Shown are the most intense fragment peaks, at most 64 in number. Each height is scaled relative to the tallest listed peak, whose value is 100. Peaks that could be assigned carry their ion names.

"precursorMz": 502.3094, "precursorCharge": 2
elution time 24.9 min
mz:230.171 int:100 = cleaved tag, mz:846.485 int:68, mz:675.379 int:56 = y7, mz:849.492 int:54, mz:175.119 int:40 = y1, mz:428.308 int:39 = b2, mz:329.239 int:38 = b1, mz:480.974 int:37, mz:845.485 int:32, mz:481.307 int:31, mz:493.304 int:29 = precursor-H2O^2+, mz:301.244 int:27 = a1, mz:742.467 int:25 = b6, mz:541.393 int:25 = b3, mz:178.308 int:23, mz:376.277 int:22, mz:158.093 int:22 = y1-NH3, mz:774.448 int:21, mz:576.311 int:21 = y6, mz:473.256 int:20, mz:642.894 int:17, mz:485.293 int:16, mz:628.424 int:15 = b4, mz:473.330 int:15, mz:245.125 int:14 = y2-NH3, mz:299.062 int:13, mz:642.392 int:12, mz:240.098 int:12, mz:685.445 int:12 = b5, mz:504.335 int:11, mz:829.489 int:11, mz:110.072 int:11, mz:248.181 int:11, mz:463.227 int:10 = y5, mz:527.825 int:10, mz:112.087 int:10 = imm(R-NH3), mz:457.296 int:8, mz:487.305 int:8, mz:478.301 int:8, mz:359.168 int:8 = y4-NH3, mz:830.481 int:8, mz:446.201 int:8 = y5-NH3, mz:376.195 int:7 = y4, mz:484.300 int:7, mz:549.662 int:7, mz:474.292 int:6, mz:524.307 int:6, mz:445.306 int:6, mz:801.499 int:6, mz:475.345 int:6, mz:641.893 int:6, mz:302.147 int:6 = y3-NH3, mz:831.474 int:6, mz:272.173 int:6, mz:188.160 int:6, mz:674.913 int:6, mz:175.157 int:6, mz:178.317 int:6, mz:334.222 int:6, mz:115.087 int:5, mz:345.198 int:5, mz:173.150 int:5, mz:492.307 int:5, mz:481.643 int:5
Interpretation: (tmt)-VVLSGGSR
Certainty: 0.99
Backbone bonds with an ion: 7 of 7 | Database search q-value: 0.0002 | Observed mass: 1002.604 Da

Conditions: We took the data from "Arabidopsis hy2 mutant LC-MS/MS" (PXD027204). Organism: Arabidopsis thaliana. The sample: strain: Col-4; material: seedlings; genotype: wild type; medium: half-strength Murashige and Skoog, 1% sucrose, agar; fraction: 5. Enzyme: trypsin. How were the spectra acquired? On Orbitrap Fusion Lumos, using HCD.